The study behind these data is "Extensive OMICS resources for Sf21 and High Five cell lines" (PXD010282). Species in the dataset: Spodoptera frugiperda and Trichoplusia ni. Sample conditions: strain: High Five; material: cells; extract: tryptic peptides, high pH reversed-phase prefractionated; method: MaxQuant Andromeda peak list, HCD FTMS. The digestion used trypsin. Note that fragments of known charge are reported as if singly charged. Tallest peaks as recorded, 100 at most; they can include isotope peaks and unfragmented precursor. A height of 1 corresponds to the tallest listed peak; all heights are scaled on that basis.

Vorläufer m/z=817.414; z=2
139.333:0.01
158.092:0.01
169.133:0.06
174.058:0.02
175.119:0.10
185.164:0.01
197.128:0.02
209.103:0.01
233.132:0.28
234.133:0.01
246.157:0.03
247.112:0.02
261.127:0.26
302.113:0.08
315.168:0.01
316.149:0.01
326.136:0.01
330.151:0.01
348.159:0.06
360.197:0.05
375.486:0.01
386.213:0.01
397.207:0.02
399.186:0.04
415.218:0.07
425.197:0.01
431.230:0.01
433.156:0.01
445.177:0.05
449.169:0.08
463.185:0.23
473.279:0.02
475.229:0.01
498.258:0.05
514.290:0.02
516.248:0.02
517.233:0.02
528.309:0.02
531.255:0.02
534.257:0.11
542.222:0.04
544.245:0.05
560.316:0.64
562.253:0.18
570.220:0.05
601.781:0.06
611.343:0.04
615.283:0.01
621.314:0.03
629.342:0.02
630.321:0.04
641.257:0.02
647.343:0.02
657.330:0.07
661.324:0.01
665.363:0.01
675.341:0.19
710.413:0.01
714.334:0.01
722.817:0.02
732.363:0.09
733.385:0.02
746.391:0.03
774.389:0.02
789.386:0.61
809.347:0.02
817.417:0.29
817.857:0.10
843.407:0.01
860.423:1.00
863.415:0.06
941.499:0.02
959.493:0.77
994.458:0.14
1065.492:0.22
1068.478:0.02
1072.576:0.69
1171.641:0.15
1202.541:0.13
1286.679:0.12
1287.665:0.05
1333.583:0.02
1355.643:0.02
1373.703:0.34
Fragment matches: y1 (175.119), y2 (246.157), y4 (473.279), y5 (560.316), y7 (732.363), y8 (789.386), y9 (860.423), y11 (1072.576), y12 (1171.641), y13 (1286.679), y14 (1373.703), b2 (261.127), b3 (348.159), b4 (463.185), b5 (562.253), b6 (675.341), b10 (959.493), y1-NH3 (158.092), b2-CH4SO (197.128), b3-H2O (330.151), b4-CH4SO (399.186), b4-H2O (445.177), b5-CH4SO (498.258), b5-H2O (544.245), b6-CH4SO (611.343), b6-H2O (657.330), b7-CH4SO (710.413), a2 (233.132), a5 (534.257), a6 (647.343), parent++ (817.417), internal SQV (315.168), internal LSD (316.149), internal LSDV (415.218), a2 isotope (234.133)
Potential peptides: {"M(+15.99)LSDVLVAGGN(+0.98)SQVAR": "high"}
Mods: oxidation on M1 and deamidation on N11; Chemical formula: C67H116N20O25S